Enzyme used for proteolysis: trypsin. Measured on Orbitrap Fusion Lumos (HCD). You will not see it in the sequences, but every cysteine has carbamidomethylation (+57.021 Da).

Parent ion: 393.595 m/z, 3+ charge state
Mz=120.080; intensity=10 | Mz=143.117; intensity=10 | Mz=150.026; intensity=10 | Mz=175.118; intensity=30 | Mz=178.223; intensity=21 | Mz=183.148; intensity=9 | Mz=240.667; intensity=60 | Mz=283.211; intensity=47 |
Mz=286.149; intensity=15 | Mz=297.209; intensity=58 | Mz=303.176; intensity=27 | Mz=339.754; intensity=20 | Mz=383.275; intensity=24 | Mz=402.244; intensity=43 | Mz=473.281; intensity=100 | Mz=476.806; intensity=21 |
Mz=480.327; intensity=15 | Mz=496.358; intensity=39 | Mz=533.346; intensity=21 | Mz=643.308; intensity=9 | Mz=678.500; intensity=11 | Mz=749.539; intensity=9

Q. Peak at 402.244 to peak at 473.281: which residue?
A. Gap of 71.037 observed, consistent with residue mass 71.037 for alanine (A).

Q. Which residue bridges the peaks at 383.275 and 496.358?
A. A residue mass of 113.084, that of leucine or isoleucine (L/I), matches the observed gap of 113.083.

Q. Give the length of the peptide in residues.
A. Length: 10 residues.

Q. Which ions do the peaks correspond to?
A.
175.118: y1
286.149: y2-NH3
297.209: b5^2
303.176: y2
383.275: b3
402.244: y3
473.281: y4
476.806: y8^2
480.327: internal LRLP
496.358: b4
533.346: y9^2

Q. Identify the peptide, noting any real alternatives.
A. LLRLPIAVQR (0.99)

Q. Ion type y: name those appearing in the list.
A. y1, y2, y3, y4, y8 and y9.

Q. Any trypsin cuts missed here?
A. Uncut after R3; total 1.